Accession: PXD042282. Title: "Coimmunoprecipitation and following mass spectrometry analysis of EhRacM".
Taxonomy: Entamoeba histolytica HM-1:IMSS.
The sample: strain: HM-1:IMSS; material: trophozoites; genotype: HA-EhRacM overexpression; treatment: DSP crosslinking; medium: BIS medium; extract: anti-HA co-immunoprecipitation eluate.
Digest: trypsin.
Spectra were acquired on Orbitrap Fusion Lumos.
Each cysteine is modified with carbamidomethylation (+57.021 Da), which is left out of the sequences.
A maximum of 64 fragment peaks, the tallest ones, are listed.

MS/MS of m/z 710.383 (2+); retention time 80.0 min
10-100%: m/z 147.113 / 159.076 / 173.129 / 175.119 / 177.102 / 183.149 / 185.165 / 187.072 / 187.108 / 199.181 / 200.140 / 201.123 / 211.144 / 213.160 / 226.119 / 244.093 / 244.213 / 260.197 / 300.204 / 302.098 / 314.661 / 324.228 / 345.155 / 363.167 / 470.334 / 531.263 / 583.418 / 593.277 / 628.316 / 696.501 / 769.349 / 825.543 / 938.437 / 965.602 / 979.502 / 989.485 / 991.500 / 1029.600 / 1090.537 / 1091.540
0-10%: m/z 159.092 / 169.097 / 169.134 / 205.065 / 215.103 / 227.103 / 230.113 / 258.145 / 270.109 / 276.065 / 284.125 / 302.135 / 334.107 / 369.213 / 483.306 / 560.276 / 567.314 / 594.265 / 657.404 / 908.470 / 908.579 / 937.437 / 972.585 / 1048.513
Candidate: ADGFGM[Oxidation]EILPLLK
Chance of being right: 99%
Formula: C65H106N14O19S
Calculated mass: 1418.7479 Da
Matched intensity: 37%
Cleavages seen: 10 of 12
From protein: Diaphanous protein, homolog 2, putative (EHI_126070, C4LVZ2)
Protein's organism: Entamoeba histolytica
Order not shown by the fragments: A1-D2, P10-L11
Assigned peaks:
- y1, 147.113
- a2, 159.076
- b2, 187.072
- b3, 244.093
- y2, 260.197
- int. ILP, 324.228
- int. GM[Oxidation]E, 334.107
- y4, 470.334
- y5, 583.418
- y6, 696.501
- y7, 825.543
- y8-CH4SO, 908.579
- y9-CH4SO, 965.602
- y8, 972.585
- y9, 1029.600